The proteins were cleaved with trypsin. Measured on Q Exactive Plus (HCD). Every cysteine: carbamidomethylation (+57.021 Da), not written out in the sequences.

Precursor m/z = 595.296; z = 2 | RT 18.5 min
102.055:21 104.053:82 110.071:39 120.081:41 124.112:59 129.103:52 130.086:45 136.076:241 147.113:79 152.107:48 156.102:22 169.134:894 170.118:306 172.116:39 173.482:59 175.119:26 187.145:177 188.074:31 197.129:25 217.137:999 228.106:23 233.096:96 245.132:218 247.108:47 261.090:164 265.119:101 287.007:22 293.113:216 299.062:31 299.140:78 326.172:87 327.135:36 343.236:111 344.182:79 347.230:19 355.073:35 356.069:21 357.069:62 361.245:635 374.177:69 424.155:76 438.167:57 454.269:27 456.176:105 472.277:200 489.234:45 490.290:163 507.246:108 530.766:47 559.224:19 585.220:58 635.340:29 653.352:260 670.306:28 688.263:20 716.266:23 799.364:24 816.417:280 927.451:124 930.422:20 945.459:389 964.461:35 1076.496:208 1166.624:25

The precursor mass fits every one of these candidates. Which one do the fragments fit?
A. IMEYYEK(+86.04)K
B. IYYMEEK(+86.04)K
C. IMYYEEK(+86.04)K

A fits best.

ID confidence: probable
Interpreted peaks:
102.055 imm. E
104.053 imm. M
129.103 y1-H2O
130.086 y1-NH3
136.076 imm. Y
147.113 y1
217.137 a2
233.096 internal-ME-CO
245.132 b2
261.090 internal-ME
265.119 internal-EY-CO
293.113 internal-EY
299.140 internal-YY-CO
326.172 internal-EK(+86.04)-H2O
327.135 internal-YY
343.236 y2-H2O
344.182 internal-EK(+86.04)
361.245 y2
374.177 b3
424.155 internal-MEY
438.167 internal-EYY-H2O
456.176 internal-EYY
472.277 y3-H2O
489.234 internal-YEK(+86.04)-H2O
490.290 y3
507.246 internal-YEK(+86.04)
585.220 internal-EYYE
635.340 y4-H2O
653.352 y4
670.306 internal-YYEK(+86.04)
816.417 y5
927.451 y6-H2O
945.459 y6
1076.496 y7